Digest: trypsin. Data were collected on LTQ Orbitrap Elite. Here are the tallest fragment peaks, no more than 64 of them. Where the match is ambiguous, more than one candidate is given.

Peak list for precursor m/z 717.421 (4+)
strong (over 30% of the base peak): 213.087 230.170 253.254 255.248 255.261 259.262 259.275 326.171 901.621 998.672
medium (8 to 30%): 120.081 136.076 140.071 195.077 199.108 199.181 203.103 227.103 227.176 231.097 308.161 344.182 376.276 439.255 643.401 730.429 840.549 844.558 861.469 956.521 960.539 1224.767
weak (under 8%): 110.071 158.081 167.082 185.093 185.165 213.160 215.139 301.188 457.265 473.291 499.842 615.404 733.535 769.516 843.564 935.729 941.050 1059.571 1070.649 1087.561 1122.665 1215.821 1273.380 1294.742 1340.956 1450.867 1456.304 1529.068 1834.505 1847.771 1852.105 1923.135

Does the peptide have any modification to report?
Yes, record a TMT 6/10/11-plex tag on K10, a TMT 6/10/11-plex tag on K19 and a TMT 6/10/11-plex tag on K20.

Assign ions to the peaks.
376.28 = y1, 733.54 = y2, 901.62 = y4, 998.67 = y5, 499.84 = y5 2+, 1224.77 = y7, 1450.87 = y9, 1923.14 = y11, 231.10 = b2, 344.18 = b3, 457.27 = b4, 213.09 = b2-H2O, 326.17 = b3-H2O, 439.26 = b4-H2O, 861.47 = b14-H2O 2+, 203.10 = a2, 615.40 = int SGLK[+229.1629], 643.40 = int GLK[+229.1629]D, 230.17 = tag ion

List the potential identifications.
ETLLVMSGLK[+229.1629]DPEPEPPAK[+229.1629]K[+229.1629]
Certainty: secure, 99%

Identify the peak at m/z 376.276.
m/z 376.276 = y1; the last residue (K), charge 1+.

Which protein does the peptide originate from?
Uncharacterized protein (MGAL_10B086790, A0A8B6C5U0), residues 31 to 50 (not unique: other genes encoding it, 1).